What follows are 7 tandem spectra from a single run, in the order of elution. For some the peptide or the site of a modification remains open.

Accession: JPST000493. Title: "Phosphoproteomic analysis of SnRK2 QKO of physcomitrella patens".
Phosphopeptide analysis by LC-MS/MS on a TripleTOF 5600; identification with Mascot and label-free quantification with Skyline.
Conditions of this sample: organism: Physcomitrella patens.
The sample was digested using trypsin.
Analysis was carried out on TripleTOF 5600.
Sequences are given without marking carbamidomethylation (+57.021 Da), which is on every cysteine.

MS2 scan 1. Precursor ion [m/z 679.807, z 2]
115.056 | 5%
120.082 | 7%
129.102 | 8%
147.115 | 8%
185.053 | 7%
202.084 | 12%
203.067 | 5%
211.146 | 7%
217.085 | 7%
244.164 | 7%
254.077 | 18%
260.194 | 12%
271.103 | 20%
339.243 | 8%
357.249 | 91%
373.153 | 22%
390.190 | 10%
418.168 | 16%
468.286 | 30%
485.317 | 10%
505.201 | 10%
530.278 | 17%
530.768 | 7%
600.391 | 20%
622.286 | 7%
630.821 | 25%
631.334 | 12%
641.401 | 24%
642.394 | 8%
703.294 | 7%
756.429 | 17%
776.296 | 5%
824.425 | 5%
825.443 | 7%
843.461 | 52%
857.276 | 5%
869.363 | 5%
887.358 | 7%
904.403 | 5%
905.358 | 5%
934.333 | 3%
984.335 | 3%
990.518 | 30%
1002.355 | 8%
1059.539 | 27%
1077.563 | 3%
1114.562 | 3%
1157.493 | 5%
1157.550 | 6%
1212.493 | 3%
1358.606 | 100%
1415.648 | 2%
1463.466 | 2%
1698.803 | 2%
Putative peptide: SNS(+79.97)FSDGVQPLK
Assignment confidence: 0.90
Cleavages seen: 9 of 11
Matched peaks:
115.056 | 5% none
120.082 | 7% imm F
129.102 | 8% y1-H2O
147.115 | 8% y1
185.053 | 7% b2-NH3
202.084 | 12% b2
203.067 | 5% internal SD
211.146 | 7% internal PL
217.085 | 7% none
244.164 | 7% none
254.077 | 18% none
260.194 | 12% y2
271.103 | 20% b3-H3PO4
339.243 | 8% y3-H2O
357.249 | 91% y3
373.153 | 22% none
390.190 | 10% none
418.168 | 16% b4-H3PO4
468.286 | 30% y4-NH3
485.317 | 10% y4
505.201 | 10% b5-H3PO4
530.278 | 17% y10-H3PO4 2+
530.768 | 7% none
600.391 | 20% none
622.286 | 7% none
630.821 | 25% parent-H3PO4 2+
631.334 | 12% none
641.401 | 24% y6
642.394 | 8% none
703.294 | 7% none
756.429 | 17% y7
776.296 | 5% none
824.425 | 5% none
825.443 | 7% y8-H2O
843.461 | 52% y8
857.276 | 5% b8-NH3
869.363 | 5% none
887.358 | 7% none
904.403 | 5% none
905.358 | 5% none
934.333 | 3% none
984.335 | 3% b9-H2O
990.518 | 30% y9
1002.355 | 8% b9
1059.539 | 27% y10-H3PO4
1077.563 | 3% none
1114.562 | 3% none
1157.493 | 5% none
1157.550 | 6% none
1212.493 | 3% b11
1358.606 | 100% parent
1415.648 | 2% none
1463.466 | 2% none
1698.803 | 2% none

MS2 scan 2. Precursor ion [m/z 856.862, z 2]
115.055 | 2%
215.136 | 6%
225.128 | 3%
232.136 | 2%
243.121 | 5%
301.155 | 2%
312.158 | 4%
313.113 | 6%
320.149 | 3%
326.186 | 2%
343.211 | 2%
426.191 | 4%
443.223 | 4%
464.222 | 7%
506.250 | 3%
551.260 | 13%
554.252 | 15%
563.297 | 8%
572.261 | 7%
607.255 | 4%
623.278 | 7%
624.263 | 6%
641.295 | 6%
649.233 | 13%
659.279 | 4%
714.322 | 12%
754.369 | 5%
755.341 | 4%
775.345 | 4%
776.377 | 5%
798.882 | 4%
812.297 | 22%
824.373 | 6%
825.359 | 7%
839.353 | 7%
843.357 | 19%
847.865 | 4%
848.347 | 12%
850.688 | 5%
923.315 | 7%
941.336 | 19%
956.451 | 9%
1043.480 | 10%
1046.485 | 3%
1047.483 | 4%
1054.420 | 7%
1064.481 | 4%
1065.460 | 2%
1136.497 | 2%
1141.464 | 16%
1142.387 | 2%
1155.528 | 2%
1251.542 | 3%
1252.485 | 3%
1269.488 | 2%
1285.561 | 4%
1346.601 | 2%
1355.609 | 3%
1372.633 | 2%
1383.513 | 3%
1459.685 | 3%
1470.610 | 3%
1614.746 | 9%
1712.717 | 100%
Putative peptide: ELSNQSIEYSYS(+79.97)GR
Assignment confidence: 0.98
Cleavages seen: 7 of 13
Matched peaks:
115.055 | 2% none
215.136 | 6% a2
225.128 | 3% none
232.136 | 2% y2
243.121 | 5% none
301.155 | 2% none
312.158 | 4% b3-H2O
313.113 | 6% none
320.149 | 3% none
326.186 | 2% none
343.211 | 2% none
426.191 | 4% b4-H2O
443.223 | 4% internal LSNQ
464.222 | 7% y4-H3PO4
506.250 | 3% none
551.260 | 13% y5-H3PO4
554.252 | 15% b5-H2O
563.297 | 8% none
572.261 | 7% b5
607.255 | 4% none
623.278 | 7% none
624.263 | 6% none
641.295 | 6% b6-H2O
649.233 | 13% y5
659.279 | 4% none
714.322 | 12% y6-H3PO4
754.369 | 5% b7-H2O
755.341 | 4% none
775.345 | 4% none
776.377 | 5% none
798.882 | 4% none
812.297 | 22% y6
824.373 | 6% none
825.359 | 7% none
839.353 | 7% none
843.357 | 19% y7-H3PO4
847.865 | 4% parent-H2O 2+
848.347 | 12% parent-NH3 2+
850.688 | 5% none
923.315 | 7% y7-H2O
941.336 | 19% y7
956.451 | 9% y8-H3PO4
1043.480 | 10% y9-H3PO4
1046.485 | 3% b9-H2O
1047.483 | 4% b9-NH3
1054.420 | 7% y8
1064.481 | 4% b9
1065.460 | 2% none
1136.497 | 2% none
1141.464 | 16% y9
1142.387 | 2% none
1155.528 | 2% none
1251.542 | 3% none
1252.485 | 3% y10-NH3
1269.488 | 2% none
1285.561 | 4% y11-H3PO4
1346.601 | 2% none
1355.609 | 3% none
1372.633 | 2% y12-H3PO4
1383.513 | 3% none
1459.685 | 3% none
1470.610 | 3% y12
1614.746 | 9% none
1712.717 | 100% parent

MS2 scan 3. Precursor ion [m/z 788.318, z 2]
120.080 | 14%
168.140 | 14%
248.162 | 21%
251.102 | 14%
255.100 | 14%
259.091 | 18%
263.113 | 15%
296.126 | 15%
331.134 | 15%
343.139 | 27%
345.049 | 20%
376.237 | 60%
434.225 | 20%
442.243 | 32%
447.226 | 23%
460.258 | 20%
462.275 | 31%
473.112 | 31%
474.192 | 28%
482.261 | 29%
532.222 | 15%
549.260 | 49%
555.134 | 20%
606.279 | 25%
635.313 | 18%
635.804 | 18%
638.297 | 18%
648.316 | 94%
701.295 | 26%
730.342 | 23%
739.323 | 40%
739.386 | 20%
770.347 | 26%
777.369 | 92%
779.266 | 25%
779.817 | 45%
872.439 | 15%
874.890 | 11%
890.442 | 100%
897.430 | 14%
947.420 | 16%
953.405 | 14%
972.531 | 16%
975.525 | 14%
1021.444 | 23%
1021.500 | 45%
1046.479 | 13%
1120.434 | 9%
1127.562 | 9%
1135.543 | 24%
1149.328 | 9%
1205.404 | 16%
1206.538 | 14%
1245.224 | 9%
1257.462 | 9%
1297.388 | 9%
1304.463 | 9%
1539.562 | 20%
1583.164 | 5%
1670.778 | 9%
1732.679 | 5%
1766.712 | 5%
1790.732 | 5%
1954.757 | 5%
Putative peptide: SDS(+79.97)ANMLEVDDATK
Assignment confidence: 0.60
Other contenders: S(+79.97)DSANMLEVDDATK (0.40)
Matched peaks, assuming the first:
120.080 | 14% none
168.140 | 14% none
248.162 | 21% y2
251.102 | 14% none
255.100 | 14% none
259.091 | 18% none
263.113 | 15% none
296.126 | 15% none
331.134 | 15% none
343.139 | 27% none
345.049 | 20% none
376.237 | 60% none
434.225 | 20% y4
442.243 | 32% none
447.226 | 23% none
460.258 | 20% none
462.275 | 31% none
473.112 | 31% none
474.192 | 28% none
482.261 | 29% none
532.222 | 15% y5-NH3
549.260 | 49% y5
555.134 | 20% b5
606.279 | 25% none
635.313 | 18% none
635.804 | 18% none
638.297 | 18% y12-H3PO4 2+
648.316 | 94% y6
701.295 | 26% b7-H3PO4
730.342 | 23% none
739.323 | 40% parent-H3PO4 2+
739.386 | 20% none
770.347 | 26% none
777.369 | 92% y7
779.266 | 25% none
779.817 | 45% parent-NH3 2+
872.439 | 15% y8-H2O
874.890 | 11% none
890.442 | 100% y8
897.430 | 14% none
947.420 | 16% none
953.405 | 14% none
972.531 | 16% none
975.525 | 14% none
1021.444 | 23% none
1021.500 | 45% y9
1046.479 | 13% none
1120.434 | 9% none
1127.562 | 9% none
1135.543 | 24% y10
1149.328 | 9% none
1205.404 | 16% none
1206.538 | 14% none
1245.224 | 9% none
1257.462 | 9% b11
1297.388 | 9% none
1304.463 | 9% none
1539.562 | 20% none
1583.164 | 5% none
1670.778 | 9% none
1732.679 | 5% none
1766.712 | 5% none
1790.732 | 5% none
1954.757 | 5% none

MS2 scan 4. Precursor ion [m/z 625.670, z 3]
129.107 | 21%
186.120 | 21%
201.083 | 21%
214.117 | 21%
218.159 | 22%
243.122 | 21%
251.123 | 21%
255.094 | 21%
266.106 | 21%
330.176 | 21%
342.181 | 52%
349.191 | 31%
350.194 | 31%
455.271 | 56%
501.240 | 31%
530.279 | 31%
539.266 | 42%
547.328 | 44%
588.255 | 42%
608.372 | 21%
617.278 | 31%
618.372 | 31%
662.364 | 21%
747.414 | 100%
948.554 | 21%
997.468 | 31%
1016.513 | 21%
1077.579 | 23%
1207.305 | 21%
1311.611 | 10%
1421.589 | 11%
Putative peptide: VNQIGSVTESIEAVVMAK
Assignment confidence: 0.90
Cleavages seen: 7 of 17
Matched peaks:
129.107 | 21% none
186.120 | 21% a2
201.083 | 21% none
214.117 | 21% b2
218.159 | 22% none
243.122 | 21% none
251.123 | 21% none
255.094 | 21% none
266.106 | 21% none
330.176 | 21% none
342.181 | 52% b3
349.191 | 31% y3
350.194 | 31% none
455.271 | 56% b4
501.240 | 31% none
530.279 | 31% y10-NH3 2+
539.266 | 42% none
547.328 | 44% y5
588.255 | 42% none
608.372 | 21% none
617.278 | 31% none
618.372 | 31% y6
662.364 | 21% none
747.414 | 100% y7
948.554 | 21% none
997.468 | 31% none
1016.513 | 21% none
1077.579 | 23% none
1207.305 | 21% none
1311.611 | 10% none
1421.589 | 11% none

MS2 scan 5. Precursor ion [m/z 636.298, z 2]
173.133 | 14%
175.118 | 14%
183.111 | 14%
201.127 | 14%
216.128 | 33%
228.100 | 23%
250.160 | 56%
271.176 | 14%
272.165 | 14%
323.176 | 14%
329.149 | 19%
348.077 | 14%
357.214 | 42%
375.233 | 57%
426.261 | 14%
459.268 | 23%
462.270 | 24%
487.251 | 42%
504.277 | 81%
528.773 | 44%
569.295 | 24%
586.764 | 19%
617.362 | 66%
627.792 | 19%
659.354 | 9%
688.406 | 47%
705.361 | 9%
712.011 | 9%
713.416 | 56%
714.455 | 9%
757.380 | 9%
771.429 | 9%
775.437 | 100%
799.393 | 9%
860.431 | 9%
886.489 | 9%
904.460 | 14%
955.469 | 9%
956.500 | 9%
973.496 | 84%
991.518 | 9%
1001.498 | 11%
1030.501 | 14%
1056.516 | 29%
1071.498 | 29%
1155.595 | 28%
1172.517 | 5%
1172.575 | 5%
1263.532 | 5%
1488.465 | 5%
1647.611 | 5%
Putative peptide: VTS(+79.97)ESALESLR
Assignment confidence: 0.98
Cleavages seen: 9 of 10
Matched peaks:
173.133 | 14% none
175.118 | 14% y1
183.111 | 14% b2-H2O
201.127 | 14% b2
216.128 | 33% none
228.100 | 23% none
250.160 | 56% none
271.176 | 14% y2-NH3
272.165 | 14% none
323.176 | 14% none
329.149 | 19% none
348.077 | 14% none
357.214 | 42% none
375.233 | 57% y3
426.261 | 14% none
459.268 | 23% none
462.270 | 24% none
487.251 | 42% y4-NH3
504.277 | 81% y4
528.773 | 44% none
569.295 | 24% none
586.764 | 19% y10 2+
617.362 | 66% y5
627.792 | 19% parent-NH3 2+
659.354 | 9% none
688.406 | 47% y6
705.361 | 9% none
712.011 | 9% none
713.416 | 56% none
714.455 | 9% none
757.380 | 9% none
771.429 | 9% none
775.437 | 100% y7
799.393 | 9% b8-H3PO4
860.431 | 9% none
886.489 | 9% none
904.460 | 14% y8
955.469 | 9% none
956.500 | 9% none
973.496 | 84% y9-H3PO4
991.518 | 9% none
1001.498 | 11% none
1030.501 | 14% none
1056.516 | 29% none
1071.498 | 29% none
1155.595 | 28% none
1172.517 | 5% y10
1172.575 | 5% none
1263.532 | 5% none
1488.465 | 5% none
1647.611 | 5% none

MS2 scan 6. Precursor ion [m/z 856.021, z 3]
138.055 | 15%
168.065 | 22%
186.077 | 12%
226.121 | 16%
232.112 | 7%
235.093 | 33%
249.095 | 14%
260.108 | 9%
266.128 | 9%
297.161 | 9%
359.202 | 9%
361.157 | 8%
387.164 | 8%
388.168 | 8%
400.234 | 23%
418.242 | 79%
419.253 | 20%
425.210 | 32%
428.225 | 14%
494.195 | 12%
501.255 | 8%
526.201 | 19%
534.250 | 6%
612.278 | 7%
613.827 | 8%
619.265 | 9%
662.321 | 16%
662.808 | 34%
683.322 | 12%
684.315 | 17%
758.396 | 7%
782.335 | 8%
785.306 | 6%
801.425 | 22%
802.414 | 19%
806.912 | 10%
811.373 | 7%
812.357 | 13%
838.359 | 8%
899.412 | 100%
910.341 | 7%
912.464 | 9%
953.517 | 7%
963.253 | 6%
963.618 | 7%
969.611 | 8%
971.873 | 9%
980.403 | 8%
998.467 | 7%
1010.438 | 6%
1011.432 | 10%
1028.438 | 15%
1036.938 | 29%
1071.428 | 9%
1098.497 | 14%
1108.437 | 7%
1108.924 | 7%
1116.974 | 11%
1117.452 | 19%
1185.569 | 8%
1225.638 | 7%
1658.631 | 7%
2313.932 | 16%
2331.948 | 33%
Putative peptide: QHPCLYCTDENADAHFICVTD
Assignment confidence: 0.60
Other contenders: none of these (0.40)
Matched peaks:
138.055 | 15% none
168.065 | 22% none
186.077 | 12% none
226.121 | 16% none
232.112 | 7% none
235.093 | 33% y2
249.095 | 14% b2-NH3
260.108 | 9% none
266.128 | 9% b2
297.161 | 9% none
359.202 | 9% none
361.157 | 8% internal CVT
387.164 | 8% none
388.168 | 8% none
400.234 | 23% none
418.242 | 79% none
419.253 | 20% none
425.210 | 32% none
428.225 | 14% none
494.195 | 12% y4
501.255 | 8% none
526.201 | 19% none
534.250 | 6% none
612.278 | 7% none
613.827 | 8% none
619.265 | 9% b5-NH3
662.321 | 16% none
662.808 | 34% none
683.322 | 12% none
684.315 | 17% none
758.396 | 7% none
782.335 | 8% b6-NH3
785.306 | 6% none
801.425 | 22% none
802.414 | 19% none
806.912 | 10% none
811.373 | 7% none
812.357 | 13% none
838.359 | 8% none
899.412 | 100% none
910.341 | 7% none
912.464 | 9% none
953.517 | 7% none
963.253 | 6% none
963.618 | 7% none
969.611 | 8% none
971.873 | 9% b16-NH3 2+
980.403 | 8% b16 2+
998.467 | 7% none
1010.438 | 6% none
1011.432 | 10% none
1028.438 | 15% b17-NH3 2+
1036.938 | 29% b17 2+
1071.428 | 9% none
1098.497 | 14% none
1108.437 | 7% b18-NH3 2+
1108.924 | 7% none
1116.974 | 11% b18 2+
1117.452 | 19% none
1185.569 | 8% none
1225.638 | 7% none
1658.631 | 7% b14-NH3
2313.932 | 16% b19-H2O
2331.948 | 33% b19

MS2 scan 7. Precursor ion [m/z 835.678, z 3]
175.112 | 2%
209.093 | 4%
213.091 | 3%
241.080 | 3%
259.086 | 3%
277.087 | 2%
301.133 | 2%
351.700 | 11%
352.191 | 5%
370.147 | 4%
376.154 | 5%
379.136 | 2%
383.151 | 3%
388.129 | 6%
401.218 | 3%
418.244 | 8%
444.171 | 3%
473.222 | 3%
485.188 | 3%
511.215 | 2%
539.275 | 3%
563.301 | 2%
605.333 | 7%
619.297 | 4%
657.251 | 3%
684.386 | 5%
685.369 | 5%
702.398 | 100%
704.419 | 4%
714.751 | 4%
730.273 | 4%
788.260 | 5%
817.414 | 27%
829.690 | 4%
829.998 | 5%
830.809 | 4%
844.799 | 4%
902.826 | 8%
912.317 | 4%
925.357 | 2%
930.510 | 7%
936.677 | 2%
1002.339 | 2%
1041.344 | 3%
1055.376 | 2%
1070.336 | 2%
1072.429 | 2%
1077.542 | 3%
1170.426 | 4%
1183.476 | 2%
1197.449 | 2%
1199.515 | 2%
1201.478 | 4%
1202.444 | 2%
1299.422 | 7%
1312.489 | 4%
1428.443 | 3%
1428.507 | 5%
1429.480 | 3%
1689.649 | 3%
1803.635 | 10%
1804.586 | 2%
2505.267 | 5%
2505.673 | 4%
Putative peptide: LSS(+79.97)YHDEEEEEM(+15.99)IDPPSFVR
Assignment confidence: 0.35
Other contenders: LS(+79.97)SYHDEEEEEM(+15.99)IDPPSFVR (0.30); LSSY(+79.97)HDEEEEEM(+15.99)IDPPSFVR (0.25)
Matched peaks, assuming the first:
175.112 | 2% none
209.093 | 4% none
213.091 | 3% none
241.080 | 3% none
259.086 | 3% none
277.087 | 2% internal EM(+15.99)
301.133 | 2% none
351.700 | 11% y6 2+
352.191 | 5% none
370.147 | 4% none
376.154 | 5% internal M(+15.99)ID
379.136 | 2% none
383.151 | 3% none
388.129 | 6% none
401.218 | 3% none
418.244 | 8% none
444.171 | 3% none
473.222 | 3% none
485.188 | 3% none
511.215 | 2% none
539.275 | 3% y9 2+
563.301 | 2% none
605.333 | 7% y5
619.297 | 4% none
657.251 | 3% none
684.386 | 5% y6-H2O
685.369 | 5% y6-NH3
702.398 | 100% y6
704.419 | 4% none
714.751 | 4% b11 2+
730.273 | 4% none
788.260 | 5% b12 2+
817.414 | 27% y7
829.690 | 4% parent-H2O 3+
829.998 | 5% parent-NH3 3+
830.809 | 4% none
844.799 | 4% b13 2+
902.826 | 8% none
912.317 | 4% b7
925.357 | 2% none
930.510 | 7% y8
936.677 | 2% none
1002.339 | 2% none
1041.344 | 3% b8
1055.376 | 2% none
1070.336 | 2% none
1072.429 | 2% b9-H3PO4
1077.542 | 3% y9
1170.426 | 4% none
1183.476 | 2% none
1197.449 | 2% none
1199.515 | 2% none
1201.478 | 4% b10-H3PO4
1202.444 | 2% none
1299.422 | 7% b10
1312.489 | 4% none
1428.443 | 3% none
1428.507 | 5% b11
1429.480 | 3% none
1689.649 | 3% none
1803.635 | 10% b14
1804.586 | 2% none
2505.267 | 5% none
2505.673 | 4% none